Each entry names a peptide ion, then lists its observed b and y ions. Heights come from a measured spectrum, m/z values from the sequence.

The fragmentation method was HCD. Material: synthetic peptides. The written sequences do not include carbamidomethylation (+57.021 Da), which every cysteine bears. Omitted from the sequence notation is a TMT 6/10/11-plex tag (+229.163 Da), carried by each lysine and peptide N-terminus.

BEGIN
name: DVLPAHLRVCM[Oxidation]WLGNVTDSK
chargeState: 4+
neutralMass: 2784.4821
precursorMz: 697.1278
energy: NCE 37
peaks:
- 340.19 ... 1% y4^2+
- 345.20 ... 11% b1
- 376.28 ... 34% y1
- 431.75 ... 8% b6^2+
- 444.27 ... 13% b2
- 463.31 ... 80% y2
- 464.27 ... 4% b10^3+
- 488.29 ... 1% b7^2+
- 513.28 ... 25% b11^3+
- 557.35 ... 29% b3
- 575.30 ... 20% b12^3+
- 578.33 ... 64% y3
- 613.00 ... 2% b13^3+
- 615.88 ... 3% b9^2+
- 632.01 ... 4% b14^3+
- 670.02 ... 5% b15^3+
- 679.38 ... 100% y4
- 695.89 ... 13% b10^2+
- 725.44 ... 11% b5
- 769.41 ... 46% b11^2+
- 778.45 ... 9% y5
- 862.45 ... 24% b12^2+
- 892.49 ... 3% y6
- 918.99 ... 7% b13^2+
- 947.51 ... 8% b14^2+
- 949.52 ... 14% y7
- 1004.53 ... 12% b15^2+
END

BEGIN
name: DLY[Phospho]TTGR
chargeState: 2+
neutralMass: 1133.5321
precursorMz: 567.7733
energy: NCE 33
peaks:
- 175.12 ... 100% y1
- 232.14 ... 37% y2
- 345.20 ... 60% b1
- 458.28 ... 15% b2
- 677.27 ... 12% y5
- 701.31 ... 27% b3
- 790.35 ... 55% y6
- 802.36 ... 25% b4
- 903.41 ... 19% b5
- 960.43 ... 28% b6
END

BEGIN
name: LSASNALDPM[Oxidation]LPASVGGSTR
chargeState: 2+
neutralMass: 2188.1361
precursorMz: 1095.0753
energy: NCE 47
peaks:
- 175.12 ... 57% y1
- 276.17 ... 19% y2
- 343.25 ... 100% b1
- 363.20 ... 7% y3
- 420.22 ... 8% y4
- 430.29 ... 88% b2
- 477.24 ... 20% y5
- 501.32 ... 43% b3
- 576.31 ... 21% y6
- 588.36 ... 41% b4
- 663.34 ... 12% y7
- 702.40 ... 73% b5
- 734.38 ... 5% y8
- 773.44 ... 43% b6
- 831.43 ... 30% y9
- 886.52 ... 12% b7
- 944.52 ... 11% y10
- 1001.55 ... 33% b8
- 1098.60 ... 4% b9
END

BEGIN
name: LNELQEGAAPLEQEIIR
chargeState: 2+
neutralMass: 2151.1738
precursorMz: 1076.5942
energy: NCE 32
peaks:
- 175.12 ... 46% y1
- 288.20 ... 9% y2
- 343.25 ... 51% b1
- 401.29 ... 21% y3
- 457.30 ... 37% b2
- 530.33 ... 7% y4
- 586.34 ... 100% b3
- 658.39 ... 44% y5
- 699.42 ... 55% b4
- 787.43 ... 10% y6
- 827.48 ... 50% b5
- 900.51 ... 4% y7
- 956.53 ... 43% b6
- 997.57 ... 67% y8
- 1013.55 ... 33% b7
- 1068.60 ... 66% y9
- 1084.58 ... 60% b8
- 1139.64 ... 18% y10
- 1155.62 ... 83% b9
- 1196.66 ... 85% y11
- 1252.67 ... 2% b10
- 1325.71 ... 49% y12
- 1365.76 ... 8% b11
- 1453.76 ... 43% y13
- 1494.80 ... 11% b12
- 1566.85 ... 41% y14
- 1622.86 ... 3% b13
- 1695.89 ... 17% y15
- 1751.90 ... 6% b14
- 1809.93 ... 40% y16
- 1864.99 ... 2% b15
- 1978.07 ... 11% b16
END

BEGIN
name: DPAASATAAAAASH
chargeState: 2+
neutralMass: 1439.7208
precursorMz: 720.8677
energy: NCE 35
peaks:
- 156.08 ... 100% y1
- 243.11 ... 55% y2
- 314.15 ... 19% y3
- 345.20 ... 46% b1
- 385.18 ... 14% y4
- 442.25 ... 2% b2
- 456.22 ... 9% y5
- 513.29 ... 8% b3
- 527.26 ... 5% y6
- 584.32 ... 15% b4
- 598.29 ... 2% y7
- 671.36 ... 11% b5
- 699.34 ... 2% y8
- 742.39 ... 15% b6
- 770.38 ... 2% y9
- 843.44 ... 15% b7
- 857.41 ... 1% y10
- 914.48 ... 17% b8
- 985.52 ... 23% b9
- 1056.55 ... 21% b10
- 1096.54 ... 4% y13
- 1127.59 ... 20% b11
- 1198.63 ... 13% b12
- 1285.66 ... 8% b13
END